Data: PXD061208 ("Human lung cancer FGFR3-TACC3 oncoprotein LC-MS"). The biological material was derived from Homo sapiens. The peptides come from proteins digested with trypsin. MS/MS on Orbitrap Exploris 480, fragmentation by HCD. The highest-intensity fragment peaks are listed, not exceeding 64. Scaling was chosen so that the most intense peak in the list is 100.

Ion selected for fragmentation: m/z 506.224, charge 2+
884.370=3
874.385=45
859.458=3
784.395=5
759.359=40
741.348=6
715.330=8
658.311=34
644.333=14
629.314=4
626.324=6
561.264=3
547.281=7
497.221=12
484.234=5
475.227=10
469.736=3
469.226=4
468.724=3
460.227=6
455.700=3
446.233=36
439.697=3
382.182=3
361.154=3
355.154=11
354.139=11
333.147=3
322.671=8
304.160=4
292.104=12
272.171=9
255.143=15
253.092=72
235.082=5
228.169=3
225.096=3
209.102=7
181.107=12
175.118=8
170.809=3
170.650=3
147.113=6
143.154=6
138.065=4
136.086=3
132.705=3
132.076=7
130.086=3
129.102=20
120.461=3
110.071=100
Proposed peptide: HDTPDSSPR
Confidence in the match: 0.99
Modifications: none | Matched intensity: 65% | Bonds covered: 7 of 8 | Taxon: Homo sapiens | Measured neutral mass: 1010.433 Da | Order taken from the database: none
Peak annotations:
110.071: imm H
175.118: y1
225.096: a2
235.082: b2-H2O
253.092: b2
255.143: y2-NH3
272.171: y2
354.139: b3
446.233: y4
497.221: precursor-H2O^2
561.264: y5
658.311: y6
741.348: y7-H2O
759.359: y7
874.385: y8